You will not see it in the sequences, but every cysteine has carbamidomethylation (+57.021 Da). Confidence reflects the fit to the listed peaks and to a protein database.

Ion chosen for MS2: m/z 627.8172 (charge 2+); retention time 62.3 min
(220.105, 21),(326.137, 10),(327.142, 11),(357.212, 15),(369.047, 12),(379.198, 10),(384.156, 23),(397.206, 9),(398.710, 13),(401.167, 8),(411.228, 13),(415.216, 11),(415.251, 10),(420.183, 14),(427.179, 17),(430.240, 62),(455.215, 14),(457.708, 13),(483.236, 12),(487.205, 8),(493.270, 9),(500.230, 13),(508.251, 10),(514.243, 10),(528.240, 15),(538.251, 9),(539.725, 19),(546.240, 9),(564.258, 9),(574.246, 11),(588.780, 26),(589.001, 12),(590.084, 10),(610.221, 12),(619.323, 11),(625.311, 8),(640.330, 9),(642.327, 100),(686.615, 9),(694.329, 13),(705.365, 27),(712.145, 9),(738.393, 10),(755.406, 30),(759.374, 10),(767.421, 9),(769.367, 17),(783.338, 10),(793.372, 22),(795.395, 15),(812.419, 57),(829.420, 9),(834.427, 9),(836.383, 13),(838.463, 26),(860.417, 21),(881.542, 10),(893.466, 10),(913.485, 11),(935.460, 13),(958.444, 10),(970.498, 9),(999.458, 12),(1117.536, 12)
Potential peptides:
* EVDVGIPDPTGR (good)
Modified residues: none; Mass error: -4.2 ppm; Share of listed intensity explained: 30%; Order not shown by the fragments: E1-V4, P7-D8, P9-R12
Fragment ions:
  326.137 b3-H2O
  430.240 y4
  500.230 b5
  528.240 y5-NH3
  642.327 y6
  755.406 y7
  795.395 y8-NH3
  812.419 y8

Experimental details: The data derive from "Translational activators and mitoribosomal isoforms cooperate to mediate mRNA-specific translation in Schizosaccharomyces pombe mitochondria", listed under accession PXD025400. The material is from Schizosaccharomyces pombe 927. Experimental condition: material: mitochondria; extract: anti-cMyc immunoprecipitate. The peptides come from proteins digested with trypsin. Acquisition instrument: timsTOF Pro.